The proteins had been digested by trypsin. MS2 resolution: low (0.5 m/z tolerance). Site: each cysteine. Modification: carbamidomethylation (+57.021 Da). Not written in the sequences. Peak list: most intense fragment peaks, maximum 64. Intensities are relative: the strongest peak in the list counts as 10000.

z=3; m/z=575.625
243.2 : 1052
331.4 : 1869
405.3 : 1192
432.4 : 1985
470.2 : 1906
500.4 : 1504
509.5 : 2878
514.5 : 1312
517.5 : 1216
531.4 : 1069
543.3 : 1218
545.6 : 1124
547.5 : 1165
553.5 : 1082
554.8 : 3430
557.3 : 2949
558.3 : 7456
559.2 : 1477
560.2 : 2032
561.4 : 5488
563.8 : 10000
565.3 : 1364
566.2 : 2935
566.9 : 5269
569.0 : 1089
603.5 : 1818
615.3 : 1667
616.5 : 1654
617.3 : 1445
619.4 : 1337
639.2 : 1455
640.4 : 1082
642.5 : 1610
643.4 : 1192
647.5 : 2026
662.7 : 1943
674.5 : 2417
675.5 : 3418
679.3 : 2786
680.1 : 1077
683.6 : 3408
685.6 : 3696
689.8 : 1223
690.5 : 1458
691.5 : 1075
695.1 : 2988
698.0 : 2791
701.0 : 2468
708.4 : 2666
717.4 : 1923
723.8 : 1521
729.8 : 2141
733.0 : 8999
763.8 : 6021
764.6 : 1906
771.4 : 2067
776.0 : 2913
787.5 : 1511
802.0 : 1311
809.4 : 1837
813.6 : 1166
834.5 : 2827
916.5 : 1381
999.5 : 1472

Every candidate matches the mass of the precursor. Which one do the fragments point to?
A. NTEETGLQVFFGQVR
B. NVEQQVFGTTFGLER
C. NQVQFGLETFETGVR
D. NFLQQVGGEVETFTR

NQVQFGLETFETGVR, candidate C. Per candidate, the matched b and y ions number 2 for A, 4 for B, 13 for C and 4 for D.

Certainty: near certain, 99%
Fragment ions: {"331.4": "y3 +GVR", "432.4": "y4 +T", "561.4": "y5 +E", "708.4": "y6 +F", "809.4": "y7 +T", "405.3": "y7^2", "554.8": "y10^2 +GLE", "243.2": "b2 +NQ", "674.5": "b6", "787.5": "b7 +L", "916.5": "b8 +E", "509.5": "b9^2 +T", "647.5": "b11^2 +FE", "698.0": "b12^2 +T", "776.0": "b14^2 +GV", "470.2": "b4 or y8^2"}